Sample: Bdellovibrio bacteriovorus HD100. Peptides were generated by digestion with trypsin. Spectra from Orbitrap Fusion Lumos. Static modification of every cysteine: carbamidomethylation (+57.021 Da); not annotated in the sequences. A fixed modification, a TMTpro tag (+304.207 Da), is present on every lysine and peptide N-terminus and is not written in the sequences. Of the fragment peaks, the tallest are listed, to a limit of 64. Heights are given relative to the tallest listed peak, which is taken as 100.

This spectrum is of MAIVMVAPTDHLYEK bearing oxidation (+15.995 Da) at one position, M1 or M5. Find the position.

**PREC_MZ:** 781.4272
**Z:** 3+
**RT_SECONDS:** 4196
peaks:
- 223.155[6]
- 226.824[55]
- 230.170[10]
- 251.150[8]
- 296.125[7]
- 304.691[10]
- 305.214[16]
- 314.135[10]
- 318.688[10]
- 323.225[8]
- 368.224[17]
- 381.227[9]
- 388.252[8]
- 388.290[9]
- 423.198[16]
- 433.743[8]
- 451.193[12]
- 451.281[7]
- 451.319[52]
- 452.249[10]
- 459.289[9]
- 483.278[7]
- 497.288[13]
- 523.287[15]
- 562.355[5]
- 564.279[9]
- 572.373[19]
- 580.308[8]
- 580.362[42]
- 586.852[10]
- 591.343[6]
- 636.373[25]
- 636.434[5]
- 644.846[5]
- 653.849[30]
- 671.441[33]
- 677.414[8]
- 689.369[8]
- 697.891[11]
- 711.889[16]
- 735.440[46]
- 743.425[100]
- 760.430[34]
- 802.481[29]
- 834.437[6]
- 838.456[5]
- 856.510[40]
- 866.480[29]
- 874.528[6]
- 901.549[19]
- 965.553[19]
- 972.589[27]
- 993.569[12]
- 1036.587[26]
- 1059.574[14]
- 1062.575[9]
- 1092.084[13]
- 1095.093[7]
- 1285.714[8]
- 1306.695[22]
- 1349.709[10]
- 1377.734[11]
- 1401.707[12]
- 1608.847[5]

M1 fits b2 at 523.287, b3 at 636.373 and b4 at 735.440; the alternative, M5, fails to. The site is M1: M(+15.99)AIVMVAPTDHLYEK.

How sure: near certain
Identified fragments:
| m/z | ion |
|---|---|
| 223.155 | int. HL-CO |
| 251.150 | int. HL |
| 296.125 | int. PTD-H2O |
| 305.214 | whole tag |
| 314.135 | int. PTD |
| 451.193 | int. PTDH |
| 451.319 | y1 |
| 452.249 | b1 |
| 459.289 | b2-CH4SO |
| 497.288 | y5++ |
| 523.287 | b2 |
| 562.355 | y2-H2O |
| 564.279 | int. PTDHL |
| 572.373 | b3-CH4SO |
| 580.362 | y2 |
| 636.373 | b3 |
| 644.846 | y8-H2O++ |
| 653.849 | y8++ |
| 671.441 | b4-CH4SO |
| 689.369 | y9++ |
| 735.440 | b4 |
| 743.425 | y3 |
| 802.481 | b5-CH4SO |
| 856.510 | y4 |
| 866.480 | b5 |
| 901.549 | b6-CH4SO |
| 965.553 | b6 |
| 972.589 | b7-CH4SO |
| 993.569 | y5 |
| 1036.587 | b7 |
| 1285.714 | b10-CH4SO |
| 1306.695 | y8 |
| 1349.709 | b10 |
| 1377.734 | y9 |